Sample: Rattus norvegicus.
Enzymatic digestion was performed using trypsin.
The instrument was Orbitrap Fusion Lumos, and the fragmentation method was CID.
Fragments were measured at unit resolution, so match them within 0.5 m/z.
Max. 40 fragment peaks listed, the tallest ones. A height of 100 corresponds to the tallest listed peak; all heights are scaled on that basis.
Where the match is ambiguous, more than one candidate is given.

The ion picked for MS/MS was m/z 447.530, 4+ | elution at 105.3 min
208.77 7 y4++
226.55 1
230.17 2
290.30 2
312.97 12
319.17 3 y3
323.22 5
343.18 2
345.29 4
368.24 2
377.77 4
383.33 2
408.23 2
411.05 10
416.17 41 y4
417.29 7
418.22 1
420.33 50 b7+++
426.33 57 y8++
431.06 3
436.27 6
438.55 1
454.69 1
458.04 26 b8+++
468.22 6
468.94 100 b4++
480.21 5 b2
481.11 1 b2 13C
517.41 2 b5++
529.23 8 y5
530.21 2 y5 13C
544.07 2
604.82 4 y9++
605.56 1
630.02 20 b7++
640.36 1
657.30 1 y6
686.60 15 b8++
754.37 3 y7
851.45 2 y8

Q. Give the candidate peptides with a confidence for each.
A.
#1 [TMT6plex]-IHVK[TMT6plex]PPQLPSGR (99%)

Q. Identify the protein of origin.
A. Epoxide hydrolase 1 (Ephx1, P07687), residues 128 to 139.

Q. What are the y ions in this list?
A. y3, y4, y5, y6, y7, y8 and y9.

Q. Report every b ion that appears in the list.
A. b2, b4, b5, b7 and b8.